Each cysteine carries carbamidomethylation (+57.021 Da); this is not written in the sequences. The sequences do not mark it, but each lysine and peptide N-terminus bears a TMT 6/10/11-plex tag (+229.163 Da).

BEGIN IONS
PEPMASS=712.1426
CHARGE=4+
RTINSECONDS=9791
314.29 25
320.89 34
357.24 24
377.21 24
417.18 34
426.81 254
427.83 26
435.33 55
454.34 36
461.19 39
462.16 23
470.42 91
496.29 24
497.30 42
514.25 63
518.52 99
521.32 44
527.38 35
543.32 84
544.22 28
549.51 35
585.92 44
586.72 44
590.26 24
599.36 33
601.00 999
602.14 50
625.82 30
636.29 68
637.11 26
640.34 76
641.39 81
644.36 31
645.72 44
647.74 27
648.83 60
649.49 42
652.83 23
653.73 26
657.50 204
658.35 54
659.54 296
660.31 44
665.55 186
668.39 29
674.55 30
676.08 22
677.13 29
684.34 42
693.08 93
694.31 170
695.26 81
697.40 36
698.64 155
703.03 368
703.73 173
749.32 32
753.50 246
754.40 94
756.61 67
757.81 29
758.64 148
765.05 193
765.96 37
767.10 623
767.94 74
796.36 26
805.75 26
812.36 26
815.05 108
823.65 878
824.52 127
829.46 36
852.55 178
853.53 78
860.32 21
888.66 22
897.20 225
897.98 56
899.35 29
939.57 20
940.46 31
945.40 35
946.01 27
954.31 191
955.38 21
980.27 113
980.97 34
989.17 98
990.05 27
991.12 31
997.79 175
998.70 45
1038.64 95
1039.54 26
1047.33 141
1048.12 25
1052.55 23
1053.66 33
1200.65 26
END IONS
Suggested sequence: VVDPIVSNFLQSFETAIEHNK
Conf.: 0.99
Lower-ranked matches: nothing close
Modifications: only the fixed ones
Chemical formula: C124[13C]8H207N29[15N]2O38
Monoisotopic mass: 2844.5427 Da
Matched intensity: 59%
Bonds covered: 11 of 20
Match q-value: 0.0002
Taxon: Homo sapiens
Observed mass: 2844.541 Da
Residues whose order the peaks leave open: V1-D3, F13-T15, A16-K21
Fragment matches: [(601.00, "b9(2+)"), (823.65, "y12(2+)"), (767.10, "y11(2+)"), (703.03, "y10(2+)"), (659.54, "y9(2+) or y15-H2O(3+)"), (753.50, "b5"), (897.20, "y13(2+)"), (657.50, "b10(2+)"), (765.05, "b12(2+)"), (954.31, "y14(2+)"), (665.55, "y15(3+)"), (852.55, "b6"), (997.79, "y15(2+)"), (698.64, "y16(3+)"), (1047.33, "y16(2+)"), (980.27, "b16-H2O(2+)"), (754.40, "b5 13C"), (543.32, "b3"), (853.53, "b6 13C"), (640.34, "b4"), (1053.66, "b8"), (940.46, "y6"), (544.22, "b3 13C"), (939.57, "b7")]

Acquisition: Material from Homo sapiens was analysed. Conditions of this sample: fraction: 2. The protease used was trypsin. Spectra were acquired by CID fragmentation; the instrument was Orbitrap Fusion Lumos. Low-resolution MS/MS; allow 0.5 m/z on fragment masses.